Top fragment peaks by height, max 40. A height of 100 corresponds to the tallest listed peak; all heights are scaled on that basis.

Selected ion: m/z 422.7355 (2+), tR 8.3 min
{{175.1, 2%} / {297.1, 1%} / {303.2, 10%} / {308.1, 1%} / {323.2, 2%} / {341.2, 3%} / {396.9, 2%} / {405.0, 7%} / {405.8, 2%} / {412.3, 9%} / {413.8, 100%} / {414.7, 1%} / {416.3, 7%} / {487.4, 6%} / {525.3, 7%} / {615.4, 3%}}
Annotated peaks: y1 (175.1), y2 (303.2), y3 (416.3), y4 (487.4), y5 (615.4), b3-NH3 (341.2), b4-NH3 (412.3), b5-NH3 (525.3), precursor-H2O 2+ (413.8)
Proposed peptide: QTQALQR, high
Modified residues: none; Chemical formula: C34H61N13O12; Matched intensity: 90%; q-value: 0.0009; Precursor neutral mass: 843.456 Da; Stretches of unproven order: Q1-T2

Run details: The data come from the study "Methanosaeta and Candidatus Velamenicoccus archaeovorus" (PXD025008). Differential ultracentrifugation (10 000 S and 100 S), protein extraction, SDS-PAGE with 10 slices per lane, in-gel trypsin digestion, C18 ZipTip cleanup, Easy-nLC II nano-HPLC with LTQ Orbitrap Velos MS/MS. Sample conditions: run type: fraction series; organism: Methanosaeta and Candidatus Velamenicoccus archaeovorus (enrichment culture); material: cells; medium: methanogenic medium with limonene as carbon source; fraction: gel slice 10. Digestion: trypsin. Instrument: LTQ Orbitrap Velos; fragmentation: CID. Expect fragment mass errors of up to 0.5 m/z.